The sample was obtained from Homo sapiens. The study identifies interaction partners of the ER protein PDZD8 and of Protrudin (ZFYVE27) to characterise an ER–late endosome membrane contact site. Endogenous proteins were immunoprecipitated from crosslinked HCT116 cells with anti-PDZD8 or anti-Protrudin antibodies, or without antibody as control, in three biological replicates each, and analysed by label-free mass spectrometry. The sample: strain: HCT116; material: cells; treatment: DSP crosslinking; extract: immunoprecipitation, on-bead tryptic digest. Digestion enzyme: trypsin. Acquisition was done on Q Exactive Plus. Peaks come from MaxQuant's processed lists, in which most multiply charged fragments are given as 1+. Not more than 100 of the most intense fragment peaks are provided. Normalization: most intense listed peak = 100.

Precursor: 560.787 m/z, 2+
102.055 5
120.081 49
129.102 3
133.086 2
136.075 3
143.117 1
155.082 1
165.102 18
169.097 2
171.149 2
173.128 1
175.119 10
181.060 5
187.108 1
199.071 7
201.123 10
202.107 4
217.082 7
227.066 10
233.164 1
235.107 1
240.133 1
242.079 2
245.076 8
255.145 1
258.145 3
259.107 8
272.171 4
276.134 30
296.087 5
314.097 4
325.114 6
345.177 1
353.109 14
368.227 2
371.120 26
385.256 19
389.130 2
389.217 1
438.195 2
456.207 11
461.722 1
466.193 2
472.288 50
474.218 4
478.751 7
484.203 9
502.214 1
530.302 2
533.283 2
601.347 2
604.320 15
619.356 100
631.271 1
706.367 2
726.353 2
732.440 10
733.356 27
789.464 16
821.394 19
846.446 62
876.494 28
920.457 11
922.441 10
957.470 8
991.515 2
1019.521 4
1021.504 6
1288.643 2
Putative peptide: EDSGLFSPIR
Conf.: secure
Chemical formula: C49H77N13O17
Intensity explained: 53%
Bond coverage: 8 of 9
Source protein: A-kinase anchor protein 11 (AKAP11, Q9UKA4)
Taxon: Homo sapiens
Stretches of unproven order: P8-I9
Fragment matches:
  175.119 y1
  385.256 y3
  472.288 y4
  619.356 y5
  732.440 y6
  789.464 y7
  876.494 y8
  991.515 y9
  245.076 b2
  389.130 b4
  502.214 b5
  368.227 y3-NH3
  601.347 y5-H2O
  227.066 b2-H2O
  314.097 b3-H2O
  371.120 b4-H2O
  484.203 b5-H2O
  631.271 b6-H2O
  102.055 a1
  217.082 a2
  474.218 a5
  235.107 int(FS)
  240.133 int(SGL-H2O)
  258.145 int(SGL)
  120.081 imm. F